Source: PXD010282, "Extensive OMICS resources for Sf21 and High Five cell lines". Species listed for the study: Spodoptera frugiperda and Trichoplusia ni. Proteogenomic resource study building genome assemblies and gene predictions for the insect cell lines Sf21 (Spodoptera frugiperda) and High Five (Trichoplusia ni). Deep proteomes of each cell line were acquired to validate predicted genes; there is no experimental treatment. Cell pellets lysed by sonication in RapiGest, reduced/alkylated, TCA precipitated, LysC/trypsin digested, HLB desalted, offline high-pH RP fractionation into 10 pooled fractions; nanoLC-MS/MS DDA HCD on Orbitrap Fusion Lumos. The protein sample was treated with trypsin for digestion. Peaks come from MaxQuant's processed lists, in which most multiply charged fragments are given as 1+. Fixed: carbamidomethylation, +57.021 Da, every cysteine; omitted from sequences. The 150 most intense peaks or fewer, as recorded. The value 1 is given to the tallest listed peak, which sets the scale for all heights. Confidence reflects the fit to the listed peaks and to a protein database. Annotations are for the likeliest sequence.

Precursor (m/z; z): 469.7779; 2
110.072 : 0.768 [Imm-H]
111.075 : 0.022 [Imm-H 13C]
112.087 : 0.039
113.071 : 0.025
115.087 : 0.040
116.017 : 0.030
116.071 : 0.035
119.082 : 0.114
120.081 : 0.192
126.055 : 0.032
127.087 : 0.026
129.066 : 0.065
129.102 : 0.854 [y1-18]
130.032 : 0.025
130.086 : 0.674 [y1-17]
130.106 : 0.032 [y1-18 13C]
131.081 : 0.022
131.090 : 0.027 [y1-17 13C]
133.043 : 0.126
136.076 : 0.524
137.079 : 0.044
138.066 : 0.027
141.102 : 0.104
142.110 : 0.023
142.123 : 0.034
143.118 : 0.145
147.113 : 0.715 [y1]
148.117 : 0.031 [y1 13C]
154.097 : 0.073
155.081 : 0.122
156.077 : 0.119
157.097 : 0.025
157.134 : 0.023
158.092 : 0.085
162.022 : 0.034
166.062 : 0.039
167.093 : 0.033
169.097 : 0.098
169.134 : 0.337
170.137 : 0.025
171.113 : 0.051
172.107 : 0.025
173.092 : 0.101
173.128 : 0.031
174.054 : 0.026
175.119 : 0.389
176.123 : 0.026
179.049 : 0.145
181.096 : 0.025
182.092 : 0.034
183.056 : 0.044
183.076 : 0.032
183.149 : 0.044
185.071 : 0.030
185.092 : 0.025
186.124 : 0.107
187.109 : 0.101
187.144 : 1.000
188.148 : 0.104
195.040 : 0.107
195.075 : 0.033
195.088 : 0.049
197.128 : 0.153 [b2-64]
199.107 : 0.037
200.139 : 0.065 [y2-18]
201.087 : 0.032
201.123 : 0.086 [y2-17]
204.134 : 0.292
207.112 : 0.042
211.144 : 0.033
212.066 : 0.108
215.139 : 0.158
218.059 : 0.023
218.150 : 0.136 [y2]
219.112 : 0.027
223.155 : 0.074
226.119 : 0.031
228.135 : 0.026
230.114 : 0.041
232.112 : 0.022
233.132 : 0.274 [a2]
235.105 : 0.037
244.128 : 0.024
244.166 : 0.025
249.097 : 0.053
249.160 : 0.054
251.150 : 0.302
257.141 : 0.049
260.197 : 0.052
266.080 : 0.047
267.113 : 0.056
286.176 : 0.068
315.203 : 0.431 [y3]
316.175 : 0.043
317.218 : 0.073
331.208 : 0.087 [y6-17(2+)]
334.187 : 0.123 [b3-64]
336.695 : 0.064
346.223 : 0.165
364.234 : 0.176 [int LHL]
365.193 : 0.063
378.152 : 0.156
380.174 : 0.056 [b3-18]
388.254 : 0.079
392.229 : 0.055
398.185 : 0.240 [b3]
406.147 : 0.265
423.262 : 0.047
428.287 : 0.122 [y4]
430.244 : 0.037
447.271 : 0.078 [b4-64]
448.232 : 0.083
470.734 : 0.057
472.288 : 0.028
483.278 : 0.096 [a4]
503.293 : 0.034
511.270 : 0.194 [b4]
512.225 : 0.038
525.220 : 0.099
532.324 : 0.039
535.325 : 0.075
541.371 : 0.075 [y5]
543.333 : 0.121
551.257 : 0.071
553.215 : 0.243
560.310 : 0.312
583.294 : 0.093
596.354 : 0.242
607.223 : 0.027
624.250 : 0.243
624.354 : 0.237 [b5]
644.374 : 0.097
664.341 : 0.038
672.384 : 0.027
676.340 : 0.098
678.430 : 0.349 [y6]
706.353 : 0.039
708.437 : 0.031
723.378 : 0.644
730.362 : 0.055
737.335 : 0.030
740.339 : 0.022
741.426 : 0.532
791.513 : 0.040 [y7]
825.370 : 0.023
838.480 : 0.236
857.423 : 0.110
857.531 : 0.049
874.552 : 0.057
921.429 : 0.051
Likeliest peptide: M[Oxidation]LHLLPAK (99%)
Molecular formula: C43H75N11O10S
Explained intensity: 34%
Bonds covered: 7 of 7
Measured neutral mass: 937.541 Da